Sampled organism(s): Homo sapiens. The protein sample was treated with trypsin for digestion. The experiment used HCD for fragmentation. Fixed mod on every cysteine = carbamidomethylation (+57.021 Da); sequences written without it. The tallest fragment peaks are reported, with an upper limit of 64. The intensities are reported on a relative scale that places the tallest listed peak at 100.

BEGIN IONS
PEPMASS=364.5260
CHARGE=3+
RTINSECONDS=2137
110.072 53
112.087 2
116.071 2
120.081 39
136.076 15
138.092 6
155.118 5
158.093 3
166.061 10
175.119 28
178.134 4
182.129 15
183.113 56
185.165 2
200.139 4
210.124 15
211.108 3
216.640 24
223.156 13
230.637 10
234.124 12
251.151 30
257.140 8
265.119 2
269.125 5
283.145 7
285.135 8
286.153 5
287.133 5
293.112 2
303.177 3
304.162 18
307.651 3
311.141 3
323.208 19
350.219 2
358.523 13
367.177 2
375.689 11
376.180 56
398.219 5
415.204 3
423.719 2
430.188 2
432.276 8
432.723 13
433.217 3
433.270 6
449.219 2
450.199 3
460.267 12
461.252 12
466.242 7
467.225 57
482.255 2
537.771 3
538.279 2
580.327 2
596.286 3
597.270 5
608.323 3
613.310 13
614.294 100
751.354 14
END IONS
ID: QVLHFYQ(+0.98)R
How sure: confident, 99%
Close rivals: nothing close
Mods: deamidation on Q7
Monoisotopic mass: 1090.5560 Da
Precursor mass error: +0.2 ppm
Share of listed intensity explained: 74%
Protein's organism: Homo sapiens
Measured neutral mass: 1090.556 Da
Residues the ladder does not order: none
Identified fragments: y4 = 614.294 | y3 = 467.225 | y5++ = 376.180 | immonium H = 110.072 | immonium F = 120.081 | int LH = 251.151 | y1 = 175.119 | b3-H2O = 323.208 | y2 = 304.162 | immonium Y = 136.076 | b2-H2O = 210.124 | y5 = 751.354 | y6++ = 432.723 | p-H2O+++ = 358.523 | int LH-CO = 223.156 | b4-NH3 = 461.252 | b4-H2O = 460.267 | b4-H2O++ = 230.637 | int HF = 285.135 | int HF-CO = 257.140 | int FY-CO = 283.145 | y2-NH3 = 287.133 | int LHF = 398.219 | y2-H2O = 286.153 | y4-NH3 = 597.270 | a2 = 200.139 | y1-NH3 = 158.093 | int FY = 311.141 | b2-NH3 = 211.108 | b5-NH3 = 608.323 | y3-NH3 = 450.199 | y4++ = 307.651 | y4-H2O = 596.286 | int YQ(+0.98) = 293.112 | int VLH = 350.219 | y7++ = 482.255 | int YQ(+0.98)-CO = 265.119 | immonium R-NH3 = 112.087